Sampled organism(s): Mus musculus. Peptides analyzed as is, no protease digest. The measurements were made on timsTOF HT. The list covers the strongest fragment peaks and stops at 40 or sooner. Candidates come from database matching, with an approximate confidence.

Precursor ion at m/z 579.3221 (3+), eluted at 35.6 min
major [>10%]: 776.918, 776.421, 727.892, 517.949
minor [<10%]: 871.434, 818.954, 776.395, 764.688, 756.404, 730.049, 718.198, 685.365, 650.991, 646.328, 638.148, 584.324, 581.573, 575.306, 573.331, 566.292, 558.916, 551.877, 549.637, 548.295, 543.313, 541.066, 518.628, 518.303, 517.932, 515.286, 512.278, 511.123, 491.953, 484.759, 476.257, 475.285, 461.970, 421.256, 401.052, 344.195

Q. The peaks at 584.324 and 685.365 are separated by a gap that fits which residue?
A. A gap of 101.041 fits threonine (T), residue mass 101.048.

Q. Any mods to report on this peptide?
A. No, nothing to report.

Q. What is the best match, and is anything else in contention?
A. ALPSVRQIDATYVRF
Certainty: 99%

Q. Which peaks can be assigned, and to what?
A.
| m/z | ion |
|---|---|
| 421.256 | y3 |
| 517.949 | y13(3+) |
| 584.324 | y4 |
| 685.365 | y5 |
| 727.892 | y12(2+) |
| 756.404 | y6 |
| 776.421 | y13(2+) |
| 776.918 | y13(2+) isotope |
| 871.434 | y7 |